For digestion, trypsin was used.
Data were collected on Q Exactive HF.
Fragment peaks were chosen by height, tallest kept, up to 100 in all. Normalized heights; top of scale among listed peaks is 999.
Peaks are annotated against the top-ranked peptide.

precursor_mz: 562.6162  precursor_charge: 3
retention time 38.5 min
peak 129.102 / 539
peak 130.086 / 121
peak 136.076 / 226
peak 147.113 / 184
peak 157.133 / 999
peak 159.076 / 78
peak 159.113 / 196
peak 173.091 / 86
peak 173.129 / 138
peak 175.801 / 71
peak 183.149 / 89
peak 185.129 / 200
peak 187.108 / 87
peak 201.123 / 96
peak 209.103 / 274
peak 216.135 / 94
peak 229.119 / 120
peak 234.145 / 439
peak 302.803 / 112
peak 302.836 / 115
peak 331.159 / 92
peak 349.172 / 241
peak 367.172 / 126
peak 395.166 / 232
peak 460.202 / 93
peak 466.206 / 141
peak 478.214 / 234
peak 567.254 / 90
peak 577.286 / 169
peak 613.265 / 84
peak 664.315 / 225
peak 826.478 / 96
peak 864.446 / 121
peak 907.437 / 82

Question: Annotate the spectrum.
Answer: 129.102 -> y1-H2O, 130.086 -> y1-NH3, 147.113 -> y1, 157.133 -> a2, 159.076 -> internal-AS, 159.113 -> internal-SV-CO, 173.091 -> internal-AT, 173.129 -> internal-SL-CO, 185.129 -> b2, 187.108 -> internal-SV, 201.123 -> internal-SL, 209.103 -> internal-AH, 216.135 -> y2-H2O, 229.119 -> internal-ID, 234.145 -> y2, 331.159 -> y3-H2O, 349.172 -> y3, 395.166 -> internal-DAAH, 460.202 -> y4-H2O, 478.214 -> y4, 577.286 -> y5, 664.315 -> y6

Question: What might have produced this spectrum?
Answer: AIDAAHATASLSVEDSK - 0.99

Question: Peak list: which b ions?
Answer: b2.

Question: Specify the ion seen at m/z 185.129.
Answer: Peak at m/z 185.129, assigned b2: the first 2 residues (AI), charge 1+.

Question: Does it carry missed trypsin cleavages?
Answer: No site was missed.

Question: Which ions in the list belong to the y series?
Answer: y1, y2, y3, y4, y5 and y6.